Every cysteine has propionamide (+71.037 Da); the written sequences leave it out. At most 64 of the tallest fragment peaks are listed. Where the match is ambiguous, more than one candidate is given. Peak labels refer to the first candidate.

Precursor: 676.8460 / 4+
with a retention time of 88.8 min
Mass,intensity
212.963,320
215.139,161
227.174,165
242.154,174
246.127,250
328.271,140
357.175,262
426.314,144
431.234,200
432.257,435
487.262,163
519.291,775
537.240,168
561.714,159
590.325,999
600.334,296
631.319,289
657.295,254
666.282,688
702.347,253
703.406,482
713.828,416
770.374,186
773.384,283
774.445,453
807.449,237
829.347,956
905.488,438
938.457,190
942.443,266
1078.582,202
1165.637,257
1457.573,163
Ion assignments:
ion	m/z
y4	432.26
y5	519.29
y6	590.33
y7	703.41
y8	774.45
y9	905.49
y11	1165.64
b6	537.24
b7	666.28
b8	829.35
b9	942.44
b12++	657.30
b13++	713.83
b14++	770.37
int(LI)	227.17
int(LQD)	357.18
Candidate: HGGAVDEYLQDQLIIFMALASGISR (fairly confident, 90%)
Intensity explained: 67%
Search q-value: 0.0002
Protein match: RNA 3'-terminal phosphate cyclase (RTCA, Q2HJ88)
Taxon: Bos taurus
Measured neutral mass: 2703.355 Da
Residues the ladder does not order: H1-D6, Q10-Q12, I15-F16, G22-R25

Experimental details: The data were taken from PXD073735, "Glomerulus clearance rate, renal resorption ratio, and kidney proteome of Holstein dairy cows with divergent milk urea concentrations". This sample is of Bos taurus origin. Sample conditions: strain: German Holstein; material: kidney cortex and medulla; medium: total mixed ration, 15% crude protein. Digestion of the proteins employed trypsin. The spectra were recorded on Q Exactive HF.